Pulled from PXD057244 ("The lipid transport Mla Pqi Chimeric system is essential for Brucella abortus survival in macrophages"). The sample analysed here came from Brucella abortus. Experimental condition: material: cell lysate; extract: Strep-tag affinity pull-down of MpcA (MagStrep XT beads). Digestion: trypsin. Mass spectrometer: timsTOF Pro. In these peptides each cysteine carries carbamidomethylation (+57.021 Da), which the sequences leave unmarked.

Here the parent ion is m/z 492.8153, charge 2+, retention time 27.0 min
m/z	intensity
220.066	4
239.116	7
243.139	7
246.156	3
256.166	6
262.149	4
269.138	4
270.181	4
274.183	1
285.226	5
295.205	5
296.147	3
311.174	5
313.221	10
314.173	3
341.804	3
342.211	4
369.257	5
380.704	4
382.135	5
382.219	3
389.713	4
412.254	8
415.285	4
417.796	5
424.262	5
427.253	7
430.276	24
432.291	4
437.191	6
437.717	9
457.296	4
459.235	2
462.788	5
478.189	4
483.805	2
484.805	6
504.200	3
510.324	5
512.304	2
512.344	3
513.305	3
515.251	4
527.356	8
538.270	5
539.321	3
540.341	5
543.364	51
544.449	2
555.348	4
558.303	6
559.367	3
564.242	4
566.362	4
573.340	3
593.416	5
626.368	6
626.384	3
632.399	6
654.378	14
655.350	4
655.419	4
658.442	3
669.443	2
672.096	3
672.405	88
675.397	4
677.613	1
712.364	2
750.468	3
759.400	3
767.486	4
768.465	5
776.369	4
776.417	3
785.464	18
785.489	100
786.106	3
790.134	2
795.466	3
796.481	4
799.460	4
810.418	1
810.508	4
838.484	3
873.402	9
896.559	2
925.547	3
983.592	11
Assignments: 246.156: y2 +AR; 430.276: y4 +AL; 543.364: y5 +L; 672.405: y6 +E; 785.489: y7 +L; 457.296: y8^2+ +K; 313.221: b3 +AKL; 555.348: b5 +EL; 626.384: b6 +A; 810.508: b8 +LA; 342.211: y3-NH3; 767.486: y7-H2O; 768.465: y7-NH3; 896.559: y8-NH3; 424.262: b4-H2O; 285.226: a3; 527.356: a5; 483.805: parent-H2O^2+; 256.166: internal-ALA; 314.173: internal-ELA; 427.253: internal-LELA
Suggested sequence: AKLELALAR
Confidence: near certain
PTMs: none
Theoretical neutral mass: 983.6128 Da
Matched intensity: 53%
Bond coverage: 8 of 8
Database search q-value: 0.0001
Order not fixed by the main ion series: none